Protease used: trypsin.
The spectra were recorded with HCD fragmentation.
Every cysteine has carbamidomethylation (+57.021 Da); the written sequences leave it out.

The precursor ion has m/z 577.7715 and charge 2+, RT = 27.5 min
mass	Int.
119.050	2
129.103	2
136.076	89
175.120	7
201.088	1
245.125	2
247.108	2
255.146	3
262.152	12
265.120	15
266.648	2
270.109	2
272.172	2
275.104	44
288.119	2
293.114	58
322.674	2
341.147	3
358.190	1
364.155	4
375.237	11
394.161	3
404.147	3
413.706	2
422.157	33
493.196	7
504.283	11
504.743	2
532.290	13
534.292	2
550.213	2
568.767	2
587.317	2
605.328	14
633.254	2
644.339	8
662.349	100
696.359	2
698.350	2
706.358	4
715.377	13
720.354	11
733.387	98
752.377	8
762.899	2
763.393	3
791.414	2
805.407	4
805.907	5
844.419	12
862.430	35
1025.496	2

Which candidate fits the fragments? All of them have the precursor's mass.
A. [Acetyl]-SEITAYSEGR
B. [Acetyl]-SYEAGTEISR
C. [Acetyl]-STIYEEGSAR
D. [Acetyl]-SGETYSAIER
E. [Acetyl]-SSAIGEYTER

(B)

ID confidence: 99%
Fragment assignments: 662.35 = y6, 733.39 = y7, 136.08 = Imm-Y, 293.11 = b2, 275.10 = b2-18, 862.43 = y8, 422.16 = b3, 265.12 = a2, 605.33 = y5, 715.38 = y7-18, 844.42 = y8-18, 262.15 = y2, 375.24 = y3, 504.28 = y4, 644.34 = y6-18, 175.12 = y1, 493.20 = b4, 364.16 = internal YEA, 404.15 = b3-18, 394.16 = a3, 633.25 = b6-18, 1025.50 = y9, 245.13 = y2-17, 270.11 = internal GTE-18, 322.67 = y6-18^2, 568.77 = precursor-18^2, 550.21 = b5, 504.74 = y9-17^2, 288.12 = internal GTE, 587.32 = y5-18, 201.09 = internal EA, 358.19 = y7-18^2